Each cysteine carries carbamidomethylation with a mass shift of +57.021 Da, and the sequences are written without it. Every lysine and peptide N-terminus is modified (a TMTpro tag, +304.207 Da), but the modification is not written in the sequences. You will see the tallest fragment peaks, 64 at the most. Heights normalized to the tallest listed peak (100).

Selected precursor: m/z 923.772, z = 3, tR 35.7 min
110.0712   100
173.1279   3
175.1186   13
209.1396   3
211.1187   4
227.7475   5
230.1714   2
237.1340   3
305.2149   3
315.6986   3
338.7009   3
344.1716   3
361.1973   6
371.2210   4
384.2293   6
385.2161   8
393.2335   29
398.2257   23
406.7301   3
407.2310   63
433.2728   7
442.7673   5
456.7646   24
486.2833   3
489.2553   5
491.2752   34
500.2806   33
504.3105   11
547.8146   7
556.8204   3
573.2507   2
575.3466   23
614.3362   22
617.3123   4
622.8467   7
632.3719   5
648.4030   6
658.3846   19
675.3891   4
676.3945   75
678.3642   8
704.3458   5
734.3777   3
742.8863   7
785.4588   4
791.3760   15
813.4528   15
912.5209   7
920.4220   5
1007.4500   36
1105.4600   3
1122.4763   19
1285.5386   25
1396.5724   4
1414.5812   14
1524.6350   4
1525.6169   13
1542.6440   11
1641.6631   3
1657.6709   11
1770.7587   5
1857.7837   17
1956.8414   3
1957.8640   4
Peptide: QAATHVSLDQEYDSESSQQWR, 0.99
Modified residues: only the fixed ones
Formula: C111[13C]7H178N32[15N]2O43
Backbone bonds with an ion: 20 of 20
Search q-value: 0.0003
Protein: Trafficking protein particle complex subunit 8 (TRAPPC8, Q9Y2L5)
Location: 691-711
Measured neutral mass: 2768.294 Da
Residues the ladder does not order: none
Explained peaks:
m/z 110.0712: imm. H
m/z 676.3945: b4
m/z 407.2310: b5++
m/z 1007.4500: y8
m/z 491.2752: b7-H2O++
m/z 500.2806: b7++
m/z 1285.5386: y10
m/z 456.7646: b6++
m/z 575.3466: b3
m/z 398.2257: b5-H2O++
m/z 614.3362: b9++
m/z 658.3846: b4-H2O
m/z 1122.4763: y9
m/z 1857.7837: y15
m/z 791.3760: y6
m/z 813.4528: b5
m/z 1414.5812: y11
m/z 175.1186: y1
m/z 1525.6169: y12-NH3
m/z 1542.6440: y12
m/z 504.3105: b2
m/z 1657.6709: y13
m/z 678.3642: b10++
m/z 433.2728: b1
m/z 742.8863: b11++
m/z 547.8146: b8-H2O++
m/z 912.5209: b6
m/z 361.1973: y2
m/z 648.4030: a4
m/z 704.3458: y5
m/z 1770.7587: y14
m/z 920.4220: y7
m/z 489.2553: y3
m/z 785.4588: a5
m/z 617.3123: y4
m/z 1396.5724: y11-H2O
m/z 1524.6350: y12-H2O
m/z 209.1396: internal-HV-CO
m/z 556.8204: b8++
m/z 305.2149: whole tag
m/z 734.3777: b11-NH3++
m/z 344.1716: y2-NH3
m/z 237.1340: internal-HV
m/z 1105.4600: y9-NH3
m/z 1956.8414: y16

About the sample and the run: The origin of the sample is Homo sapiens. The sample: material: cells. Digestion enzyme: trypsin. Which fragmentation method? HCD.